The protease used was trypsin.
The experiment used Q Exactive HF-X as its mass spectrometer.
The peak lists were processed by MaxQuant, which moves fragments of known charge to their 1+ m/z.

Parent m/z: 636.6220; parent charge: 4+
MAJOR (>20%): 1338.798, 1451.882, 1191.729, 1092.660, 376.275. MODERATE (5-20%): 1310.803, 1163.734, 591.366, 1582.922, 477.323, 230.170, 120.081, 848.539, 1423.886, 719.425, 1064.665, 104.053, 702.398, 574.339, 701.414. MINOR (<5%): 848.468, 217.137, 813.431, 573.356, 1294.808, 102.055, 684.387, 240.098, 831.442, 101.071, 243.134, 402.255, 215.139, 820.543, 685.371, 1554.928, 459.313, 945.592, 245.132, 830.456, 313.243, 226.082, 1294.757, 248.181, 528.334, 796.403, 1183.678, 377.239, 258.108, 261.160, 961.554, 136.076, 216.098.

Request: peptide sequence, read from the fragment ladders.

The precursor has m/z 636.6220 and charge 4+, which gives a neutral mass of 2542.459 Da.

y series (read from the C-terminus; start 19.018, water plus a proton):
y1 376.275: +357.257 = K(+229.16)
y2 477.323: +101.048 = T
y3 591.366: +114.043 = N
y4 719.425: +128.059 = Q
y5 848.468: +129.043 = E
y6 961.554: +113.086 = L/I
Final y -> MH+: 1581.91 = a gap, not read here

b ions, from the N-terminus, starting at a proton (1.007):
b1 377.239: +376.232 = F with the terminal +229.16
b3 848.539: +471.300 = tentatively K(+229.16) + N, order unknown
b4 945.592: +97.053 = P
b5 1092.660: +147.068 = F
b6 1191.729: +99.069 = V
b7 1338.798: +147.069 = F
b8 1451.882: +113.084 = L/I
b9 1582.922: +131.040 = M

That gives [TMT6plex]-F{471.300}PFVFLMLEQNTK[TMT6plex]; these steps do not settle the rest. Each L may be isoleucine.

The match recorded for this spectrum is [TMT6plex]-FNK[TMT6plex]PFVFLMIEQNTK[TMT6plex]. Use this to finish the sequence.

471.300 Da is NK[TMT6plex], whose residues add up to 471.301.
Peptide mass: 2542.459 Da (calculated).

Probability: 99%
Assignments: 376.28: y1, 477.32: y2, 591.37: y3, 719.43: y4, 848.47: y5, 961.55: y6, 377.24: b1, 848.54: b3, 945.59: b4, 1092.66: b5, 1191.73: b6, 1338.80: b7, 1451.88: b8, 1582.92: b9, 459.31: y2-18, 573.36: y3-18, 574.34: y3-17, 701.41: y4-18, 702.40: y4-17, 830.46: y5-18, 831.44: y5-17, 820.54: a3, 1064.67: a5, 1163.73: a6, 1310.80: a7, 1423.89: a8, 1554.93: a9, 215.14: int(IE-28), 216.10: int(NT), 217.14: int(LM-28), 240.10: int(EQ-18), 243.13: int(IE), 245.13: int(LM), 258.11: int(EQ), 261.16: int(FL), 101.07: imm(Q), 102.06: imm(E), 104.05: imm(M), 120.08: imm(F), 230.17: cleaved tag